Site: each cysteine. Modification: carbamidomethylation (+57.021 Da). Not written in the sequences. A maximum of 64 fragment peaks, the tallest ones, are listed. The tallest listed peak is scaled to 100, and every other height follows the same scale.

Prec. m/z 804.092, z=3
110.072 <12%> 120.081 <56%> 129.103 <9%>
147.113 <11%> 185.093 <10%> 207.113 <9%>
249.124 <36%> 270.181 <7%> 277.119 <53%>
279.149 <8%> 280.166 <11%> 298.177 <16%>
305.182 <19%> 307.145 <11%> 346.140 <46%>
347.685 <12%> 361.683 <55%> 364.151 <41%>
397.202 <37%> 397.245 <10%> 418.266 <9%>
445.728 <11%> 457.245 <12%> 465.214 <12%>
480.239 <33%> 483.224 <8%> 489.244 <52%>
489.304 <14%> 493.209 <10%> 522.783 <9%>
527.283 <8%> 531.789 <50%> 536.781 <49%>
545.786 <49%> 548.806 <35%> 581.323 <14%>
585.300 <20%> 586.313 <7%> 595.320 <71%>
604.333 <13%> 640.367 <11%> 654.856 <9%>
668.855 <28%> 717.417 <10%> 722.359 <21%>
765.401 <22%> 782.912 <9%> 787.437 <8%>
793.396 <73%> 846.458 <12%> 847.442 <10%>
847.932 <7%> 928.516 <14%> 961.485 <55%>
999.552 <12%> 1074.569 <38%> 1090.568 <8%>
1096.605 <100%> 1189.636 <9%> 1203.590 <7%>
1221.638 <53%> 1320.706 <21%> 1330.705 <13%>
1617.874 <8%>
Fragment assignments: 793.396 b_7, 595.320 b_11^2+, 120.081 F immonium, 961.485 y_9, 361.683 b_6^2+, 1221.638 y_11, 489.244 b_9^2+, 536.781 b_10-H2O^2+, 545.786 b_10^2+, 1074.569 y_10, 397.202 b_7^2+, 480.239 b_9-H2O^2+, 668.855 b_12^2+, 765.401 a_7, 1320.706 y_12, 722.359 b_6, 585.300 b_5, 305.182 y_3, 298.177 int PSI, 489.304 y_5, 604.333 y_6, 846.458 y_8, 110.072 H immonium, 280.166 int PSI-H2O, 147.113 y_1, 445.728 b_8^2+, 717.417 y_7, 397.245 int PSIV, 185.093 int PS, 418.266 y_4, 129.103 y_1-H2O, 782.912 b_14^2+, 1189.636 b_11, 1617.874 y_15, 1090.568 b_10
What it could be:
- RVAEEHAPSIVFIDEIDAIGTK: 99%
Mods: none | Source protein: 26S proteasome regulatory subunit 4 (PSMC1, P62191) | Position in protein: 272-293 | Species: Homo sapiens | Order taken from the database: R1-E5, G20-T21

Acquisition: The sample material stems from Homo sapiens. Sample details: material: bladder tissue; method: LC-MS/MS, Q Exactive HF. Peptides were fragmented with HCD.